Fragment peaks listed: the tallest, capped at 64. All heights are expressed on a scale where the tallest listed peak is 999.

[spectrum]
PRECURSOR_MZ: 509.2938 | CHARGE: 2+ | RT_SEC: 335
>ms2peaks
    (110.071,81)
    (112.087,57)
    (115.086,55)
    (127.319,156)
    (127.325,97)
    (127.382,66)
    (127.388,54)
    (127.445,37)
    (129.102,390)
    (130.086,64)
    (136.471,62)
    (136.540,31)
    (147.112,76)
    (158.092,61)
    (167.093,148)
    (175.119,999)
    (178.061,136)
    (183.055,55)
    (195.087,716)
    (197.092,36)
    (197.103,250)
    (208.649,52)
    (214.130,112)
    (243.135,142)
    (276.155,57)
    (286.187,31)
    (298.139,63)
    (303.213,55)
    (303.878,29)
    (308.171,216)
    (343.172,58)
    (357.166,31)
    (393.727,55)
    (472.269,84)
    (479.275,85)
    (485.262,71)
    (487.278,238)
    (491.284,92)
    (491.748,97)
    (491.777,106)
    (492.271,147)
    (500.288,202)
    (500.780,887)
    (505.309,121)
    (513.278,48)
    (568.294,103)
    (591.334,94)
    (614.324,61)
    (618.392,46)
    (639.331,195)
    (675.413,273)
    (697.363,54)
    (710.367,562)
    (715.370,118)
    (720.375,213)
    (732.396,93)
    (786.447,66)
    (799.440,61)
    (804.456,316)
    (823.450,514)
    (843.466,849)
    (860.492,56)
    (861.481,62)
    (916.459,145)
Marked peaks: 175.119: y1+ +R; 303.213: y2+ +K; 505.309: y4+ +TT; 618.392: y5+ +I; 675.413: y6+ +G; 804.456: y7+ +E; 214.130: b2+ +GR; 343.172: b3+ +E; 513.278: b5+ +GI; 614.324: b6+ +T; 715.370: b7+ +T; 843.466: b8+ +K; 158.092: y1-NH3+; 286.187: y2-NH3+; 786.447: y7-H2O+; 393.727: y7-H2O++; 472.269: y8-NH3++; 197.103: b2-NH3+; 697.363: b7-H2O+; 500.288: prec-H2O++; 500.780: prec-NH3++; 112.087: immonium R-NH3
Best match: GREGITTKR
Confidence: 0.99
Monoisotopic mass: 1016.5727 Da
Precursor error: +0.3 ppm
Bonds covered: 7 of 8
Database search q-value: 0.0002
From protein: Titin (TTN, Q8WZ42)
Residues: 629-637

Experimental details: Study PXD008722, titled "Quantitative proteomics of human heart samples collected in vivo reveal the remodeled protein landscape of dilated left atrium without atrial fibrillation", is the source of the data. The origin of the sample is Homo sapiens. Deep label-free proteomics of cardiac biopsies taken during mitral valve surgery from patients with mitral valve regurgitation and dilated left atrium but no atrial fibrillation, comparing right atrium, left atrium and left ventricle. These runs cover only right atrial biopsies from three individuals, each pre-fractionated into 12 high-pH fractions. Recorded for this sample: material: right atrium biopsy; clinical group: mitral valve regurgitation; fraction: 9. Protein digestion was performed with trypsin. Instrument used: Q Exactive. Fragmentation used: HCD.